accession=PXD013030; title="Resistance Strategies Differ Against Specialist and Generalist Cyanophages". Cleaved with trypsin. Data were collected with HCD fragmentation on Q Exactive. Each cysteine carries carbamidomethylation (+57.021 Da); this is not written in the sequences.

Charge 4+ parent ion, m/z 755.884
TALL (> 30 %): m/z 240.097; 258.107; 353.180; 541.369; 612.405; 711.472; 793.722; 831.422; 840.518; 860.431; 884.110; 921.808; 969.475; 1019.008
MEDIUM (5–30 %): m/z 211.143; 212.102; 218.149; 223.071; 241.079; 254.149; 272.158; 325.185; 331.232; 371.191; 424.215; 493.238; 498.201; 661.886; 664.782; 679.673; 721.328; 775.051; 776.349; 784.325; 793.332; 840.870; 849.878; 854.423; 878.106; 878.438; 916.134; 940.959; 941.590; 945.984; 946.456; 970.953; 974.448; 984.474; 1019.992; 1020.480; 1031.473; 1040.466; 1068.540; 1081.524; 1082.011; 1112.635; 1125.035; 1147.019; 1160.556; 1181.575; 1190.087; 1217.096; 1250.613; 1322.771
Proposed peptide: EQLASLGGEVVGEDYLPLGNTEVAPIIAK + a potassium ion in place of a proton (+37.956 Da) (site open)
Match probability: 0.90
Observed mass: 3019.507 Da
Fragment assignments:
| m/z | ion |
|---|---|
| 218.149 | y2 |
| 331.232 | y3 |
| 541.369 | y5 |
| 612.405 | y6 |
| 711.472 | y7 |
| 840.518 | y8 |
| 1112.635 | y11 |
| 1322.771 | y13 |
| 661.886 | y13 2+ |
| 940.959 | y17 2+ |
| 969.475 | y18 2+ |
| 1019.008 | y19 2+ |
| 1068.540 | y20 2+ |
| 1190.087 | y23 2+ |
| 258.107 | b2 |
| 371.191 | b3 |
| 1181.575 | y23-NH3 2+ |
| 240.097 | b2-H2O |
| 241.079 | b2-NH3 |
| 353.180 | b3-H2O |
| 424.215 | b4-H2O |
| 211.143 | int(LP) |
| 254.149 | int(LAS-H2O) |
| 272.158 | int(LAS) |